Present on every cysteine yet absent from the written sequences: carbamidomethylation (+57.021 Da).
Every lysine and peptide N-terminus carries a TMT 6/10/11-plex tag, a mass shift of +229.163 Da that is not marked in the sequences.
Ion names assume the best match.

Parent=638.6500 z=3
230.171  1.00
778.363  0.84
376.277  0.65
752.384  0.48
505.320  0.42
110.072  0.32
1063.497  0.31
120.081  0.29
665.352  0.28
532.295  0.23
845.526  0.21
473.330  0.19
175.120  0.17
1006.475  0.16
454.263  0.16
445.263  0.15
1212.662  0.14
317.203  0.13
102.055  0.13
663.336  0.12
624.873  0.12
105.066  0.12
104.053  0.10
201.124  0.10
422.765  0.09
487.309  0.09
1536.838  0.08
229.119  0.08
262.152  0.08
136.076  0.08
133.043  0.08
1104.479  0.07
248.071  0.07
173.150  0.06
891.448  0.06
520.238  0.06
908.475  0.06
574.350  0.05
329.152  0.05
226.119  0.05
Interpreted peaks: [(376.277, "y1"), (505.320, "y2"), (665.352, "y3"), (752.384, "y4"), (908.475, "y6"), (317.203, "b1"), (445.263, "b2"), (532.295, "b3"), (663.336, "b4"), (778.363, "b5"), (891.448, "b6"), (1006.475, "b7"), (1063.497, "b8"), (487.309, "y2-H2O"), (201.124, "internal DI-CO"), (229.119, "internal DI"), (248.071, "internal SC"), (102.055, "imm. E"), (104.053, "imm. M"), (133.043, "imm. C(cam)"), (230.171, "intact tag")]
Leading candidate: SQSMDIDGVSCEK (0.99)
Monoisotopic mass: 1912.9276 Da; Precursor mass error: +0.3 ppm; Matched intensity: 70%; Bonds covered: 12 of 12; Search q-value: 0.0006; Organism: Homo sapiens

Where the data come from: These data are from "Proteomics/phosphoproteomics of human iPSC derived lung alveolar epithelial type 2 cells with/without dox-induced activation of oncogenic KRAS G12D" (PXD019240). The sample is from Homo sapiens. Sample conditions: strain: iPSC line with NKX2-1 GFP and SFTPC tdTomato reporters; material: iPSC-derived alveolar epithelial type 2 cells; genotype: doxycycline-inducible KRAS G12D in AAVS1; extract: whole proteome; tmt mix: doxycycline vs vehicle. Protease for the digest: trypsin. Spectra were acquired on Q Exactive HF-X. The peak lists were processed by MaxQuant, which moves fragments of known charge to their 1+ m/z.